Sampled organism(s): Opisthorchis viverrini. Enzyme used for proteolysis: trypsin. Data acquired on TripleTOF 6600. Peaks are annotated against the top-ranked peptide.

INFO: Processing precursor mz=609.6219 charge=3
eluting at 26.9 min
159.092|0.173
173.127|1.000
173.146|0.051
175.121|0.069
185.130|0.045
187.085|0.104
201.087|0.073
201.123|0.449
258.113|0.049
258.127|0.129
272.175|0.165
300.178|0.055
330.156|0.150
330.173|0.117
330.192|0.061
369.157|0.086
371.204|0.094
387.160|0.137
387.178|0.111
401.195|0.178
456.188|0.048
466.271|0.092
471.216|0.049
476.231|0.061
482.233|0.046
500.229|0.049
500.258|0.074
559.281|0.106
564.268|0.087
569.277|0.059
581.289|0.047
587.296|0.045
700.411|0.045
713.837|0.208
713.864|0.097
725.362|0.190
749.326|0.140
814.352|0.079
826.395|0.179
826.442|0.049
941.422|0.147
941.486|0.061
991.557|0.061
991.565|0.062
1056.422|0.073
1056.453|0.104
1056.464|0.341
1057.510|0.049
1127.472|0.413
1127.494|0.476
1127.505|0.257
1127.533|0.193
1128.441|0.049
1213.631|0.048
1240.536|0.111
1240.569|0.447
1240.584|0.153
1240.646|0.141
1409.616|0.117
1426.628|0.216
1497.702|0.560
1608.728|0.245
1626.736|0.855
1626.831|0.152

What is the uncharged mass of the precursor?
Taking the proton mass 1.00728 off the m/z and then multiplying by 3 gives 1825.844 Da.

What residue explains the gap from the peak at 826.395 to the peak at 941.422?
gap=115.027; residue=aspartate (D); residue mass=115.027

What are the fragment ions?
175.121 (y(1)+); 466.271 (y(3)+); 725.362 (y(6)+); 826.395 (y(7)+); 941.422 (y(8)+); 471.216 (y(8)++); 1056.464 (y(9)+); 1127.494 (y(10)+); 1240.584 (y(11)+); 713.837 (y(12)++); 1497.702 (y(13)+); 1626.736 (y(14)+); 201.123 (b(2)+); 564.268 (y(4)-NH3+); 1409.616 (y(12)-NH3+); 1608.728 (y(14)-H2O+); 569.277 (b(5)-H2O+); 173.127 (a(2)+); 185.130 (int IA); 201.087 (int EA); 159.092 (imm(W))

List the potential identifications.
SLEAWIADDTSGDYKR, 0.99

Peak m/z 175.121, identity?
The annotation at m/z 175.121 is y(1)+, which stands for the last residue (R), charge 1+.

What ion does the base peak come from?
The ion a(2)+ accounts for m/z 173.127: the first 2 residues (SL), charge 1+, minus CO.

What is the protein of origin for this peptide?
Annexin (T265_00819, A0A075A4W1), residues 299 to 314.

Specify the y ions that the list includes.
y1, y3, y6, y7, y8, y9, y10, y11, y12, y13 and y14.